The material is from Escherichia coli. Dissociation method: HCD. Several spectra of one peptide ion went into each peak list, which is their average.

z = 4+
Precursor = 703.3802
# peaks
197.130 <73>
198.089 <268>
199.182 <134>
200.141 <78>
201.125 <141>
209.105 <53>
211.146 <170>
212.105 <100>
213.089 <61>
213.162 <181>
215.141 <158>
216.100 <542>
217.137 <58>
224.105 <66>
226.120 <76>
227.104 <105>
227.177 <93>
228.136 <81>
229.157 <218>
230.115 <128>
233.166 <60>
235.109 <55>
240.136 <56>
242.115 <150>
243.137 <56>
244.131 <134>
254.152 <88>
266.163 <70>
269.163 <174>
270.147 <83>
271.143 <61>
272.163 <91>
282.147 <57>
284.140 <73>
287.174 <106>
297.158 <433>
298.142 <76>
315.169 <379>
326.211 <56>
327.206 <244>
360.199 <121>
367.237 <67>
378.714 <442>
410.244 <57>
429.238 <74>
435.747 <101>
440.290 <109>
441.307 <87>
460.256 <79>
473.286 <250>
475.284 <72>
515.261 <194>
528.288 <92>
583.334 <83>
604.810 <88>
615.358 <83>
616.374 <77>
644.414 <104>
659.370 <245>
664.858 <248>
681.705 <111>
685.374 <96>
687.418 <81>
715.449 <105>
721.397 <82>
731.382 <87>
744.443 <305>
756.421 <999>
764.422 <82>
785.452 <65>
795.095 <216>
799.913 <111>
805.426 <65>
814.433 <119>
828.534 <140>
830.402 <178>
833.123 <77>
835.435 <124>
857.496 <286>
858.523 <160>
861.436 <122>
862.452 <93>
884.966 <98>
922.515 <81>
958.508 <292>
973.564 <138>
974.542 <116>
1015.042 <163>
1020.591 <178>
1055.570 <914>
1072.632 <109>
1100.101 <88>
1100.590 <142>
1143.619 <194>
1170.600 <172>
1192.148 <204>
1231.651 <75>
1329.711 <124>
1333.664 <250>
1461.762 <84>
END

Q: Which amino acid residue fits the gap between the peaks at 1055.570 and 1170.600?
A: The spacing comes out at 115.030. That corresponds to aspartate (D), residue mass 115.027.

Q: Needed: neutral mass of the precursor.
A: With 1.00728 as the proton mass, (m/z − 1.00728) × 4 = 2809.492 Da.

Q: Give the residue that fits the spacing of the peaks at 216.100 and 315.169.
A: The separation is 99.069, consistent with valine (V) at residue mass 99.068.

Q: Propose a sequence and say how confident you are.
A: NTVLPSGLLFVAHKYDPTTPWINAR (99%)

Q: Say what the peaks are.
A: 198.089 (b2-H2O), 199.182 (internal-LL-CO), 200.141 (internal-IN-CO), 201.125 (internal-TV), 209.105 (internal-AH), 211.146 (internal-LP), 213.089 (internal-DP), 213.162 (internal-VL), 216.100 (b2), 224.105 (internal-PSG-H2O), 227.177 (internal-LL), 228.136 (internal-IN), 242.115 (internal-PSG), 266.163 (internal-HK), 284.140 (internal-PW), 287.174 (a3), 297.158 (b3-H2O), 298.142 (b3-NH3), 315.169 (b3), 360.199 (y3), 378.714 (y6 2+), 410.244 (b4-H2O), 429.238 (y7 2+), 473.286 (y4), 528.288 (y9 2+), 615.358 (internal-PSGLLF), 659.370 (y5), 731.382 (y12 2+), 756.421 (y6), 795.095 (y21 3+), 799.913 (y13 2+), 835.435 (y14 2+), 884.966 (y15 2+), 1015.042 (y17 2+), 1055.570 (y9), 1100.101 (y19 2+), 1100.590 (y19 2+ isotope), 1143.619 (y20 2+), 1170.600 (y10), 1192.148 (y21 2+), 1333.664 (y11), 1461.762 (y12)